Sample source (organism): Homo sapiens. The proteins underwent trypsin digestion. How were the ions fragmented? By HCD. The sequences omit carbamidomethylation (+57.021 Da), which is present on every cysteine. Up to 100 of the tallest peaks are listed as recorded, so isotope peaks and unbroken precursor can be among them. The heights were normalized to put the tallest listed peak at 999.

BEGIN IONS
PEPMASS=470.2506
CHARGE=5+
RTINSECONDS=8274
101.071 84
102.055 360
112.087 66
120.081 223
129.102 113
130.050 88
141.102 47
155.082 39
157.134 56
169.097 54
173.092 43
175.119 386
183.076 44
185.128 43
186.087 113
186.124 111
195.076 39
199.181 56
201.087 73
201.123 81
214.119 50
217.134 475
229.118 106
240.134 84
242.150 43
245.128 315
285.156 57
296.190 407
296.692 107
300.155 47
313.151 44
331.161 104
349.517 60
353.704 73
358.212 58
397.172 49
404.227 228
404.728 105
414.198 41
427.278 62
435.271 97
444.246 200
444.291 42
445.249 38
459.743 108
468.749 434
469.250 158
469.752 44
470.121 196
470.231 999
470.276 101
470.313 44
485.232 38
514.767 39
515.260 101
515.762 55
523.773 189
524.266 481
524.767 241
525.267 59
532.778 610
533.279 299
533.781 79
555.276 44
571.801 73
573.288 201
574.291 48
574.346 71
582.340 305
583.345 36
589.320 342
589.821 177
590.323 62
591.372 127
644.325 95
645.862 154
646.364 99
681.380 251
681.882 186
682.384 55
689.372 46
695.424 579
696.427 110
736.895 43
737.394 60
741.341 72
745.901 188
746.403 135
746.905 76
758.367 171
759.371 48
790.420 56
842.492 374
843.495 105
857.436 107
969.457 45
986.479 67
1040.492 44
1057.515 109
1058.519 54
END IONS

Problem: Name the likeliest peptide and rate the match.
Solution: KSDLEANVEALTQEIDFLRR (high)

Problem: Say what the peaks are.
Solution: 101.071 -> Imm-Q; 102.055 -> Imm-E; 112.087 -> Imm-R-NH3; 120.081 -> Imm-F; 175.119 -> y1; 285.156 -> int ANV; 296.190 -> y4++; 296.692 -> y4++ isotope; 300.155 -> int VEA; 313.151 -> b3-H2O; 331.161 -> b3; 353.704 -> y5++; 414.198 -> int EANV; 427.278 -> y3-NH3; 444.246 -> b4; 445.249 -> b4 isotope; 485.232 -> b9-NH3++; 555.276 -> b5-H2O; 573.288 -> b5; 574.291 -> b5 isotope; 574.346 -> y4-NH3; 589.320 -> y9++; 589.821 -> y9++ isotope; 590.323 -> y9++ 2nd isotope; 591.372 -> y4; 644.325 -> b6; 645.862 -> y10++; 646.364 -> y10++ isotope; 681.380 -> y11++; 681.882 -> y11++ isotope; 682.384 -> y11++ 2nd isotope; 689.372 -> y5-NH3; 736.895 -> y12-H2O++; 737.394 -> y12-NH3++; 741.341 -> b7-NH3; 745.901 -> y12++; 746.403 -> y12++ isotope; 746.905 -> y12++ 2nd isotope; 758.367 -> b7; 759.371 -> b7 isotope; 857.436 -> b8; 969.457 -> b9-NH3; 986.479 -> b9; 1040.492 -> b10-NH3; 1057.515 -> b10; 1058.519 -> b10 isotope

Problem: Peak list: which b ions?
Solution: b3, b4, b5, b6, b7, b8, b9 and b10.

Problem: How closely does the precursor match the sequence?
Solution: The theoretical m/z is 470.2509, which gives an error of -0.6 ppm.

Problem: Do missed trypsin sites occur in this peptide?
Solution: 2 in total, after K1 and R19.